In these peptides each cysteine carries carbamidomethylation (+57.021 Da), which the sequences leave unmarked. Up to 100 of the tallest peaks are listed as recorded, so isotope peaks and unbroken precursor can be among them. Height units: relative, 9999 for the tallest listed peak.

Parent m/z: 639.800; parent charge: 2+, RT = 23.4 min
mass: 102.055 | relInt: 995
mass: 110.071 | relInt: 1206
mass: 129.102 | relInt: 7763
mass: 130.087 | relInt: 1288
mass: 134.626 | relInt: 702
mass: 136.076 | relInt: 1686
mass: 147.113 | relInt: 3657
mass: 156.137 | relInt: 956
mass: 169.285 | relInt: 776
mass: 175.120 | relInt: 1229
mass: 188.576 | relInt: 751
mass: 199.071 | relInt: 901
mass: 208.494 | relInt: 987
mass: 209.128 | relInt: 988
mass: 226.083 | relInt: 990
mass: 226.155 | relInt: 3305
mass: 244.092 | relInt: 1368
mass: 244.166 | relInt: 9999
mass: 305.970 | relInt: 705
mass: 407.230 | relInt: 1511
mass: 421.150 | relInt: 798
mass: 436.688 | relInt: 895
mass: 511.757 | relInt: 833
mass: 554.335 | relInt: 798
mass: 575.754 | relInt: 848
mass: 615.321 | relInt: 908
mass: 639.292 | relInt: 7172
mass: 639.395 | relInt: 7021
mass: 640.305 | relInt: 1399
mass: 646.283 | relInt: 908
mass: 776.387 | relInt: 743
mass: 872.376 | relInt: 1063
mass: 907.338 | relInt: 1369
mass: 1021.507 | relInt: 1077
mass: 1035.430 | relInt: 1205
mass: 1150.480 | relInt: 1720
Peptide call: KPYCN[Deamidated]AHYPK (95%)
PTMs: deamidation on N5
Elemental formula: C58H83N15O16S
Calculated mass: 1277.5863 Da
Intensity explained: 54%
Cleavages seen: 6 of 9
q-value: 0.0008
Observed mass: 1277.585 Da
Residues the ladder does not order: Y3-N5, A6-H7
Labelled peaks:
y1 147.113
y2 244.166
y3 407.230
y5 615.321
y9 1150.480
y9++ 575.754
b2 226.155
b7 872.376
b7++ 436.688
b8 1035.430
y1-H2O 129.102
y1-NH3 130.087
b2-NH3 209.128
immonium H 110.071
immonium Y 136.076

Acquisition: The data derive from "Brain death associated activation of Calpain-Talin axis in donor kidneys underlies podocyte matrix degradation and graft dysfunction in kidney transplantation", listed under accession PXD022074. The material is from Homo sapiens. Biopsies homogenised in RIPA with inhibitors; pools of five per outcome separated by SDS-PAGE, lanes cut into horizontal slices, in-gel reduction, alkylation and trypsin digestion; nano-UHPLC-MS/MS on Q Exactive HF, label-free. Experimental condition: run type: fraction series; material: kidney cortex biopsy, pooled; fraction: gel slice 16. Proteins were cut into peptides with trypsin. Instrument: Q Exactive HF.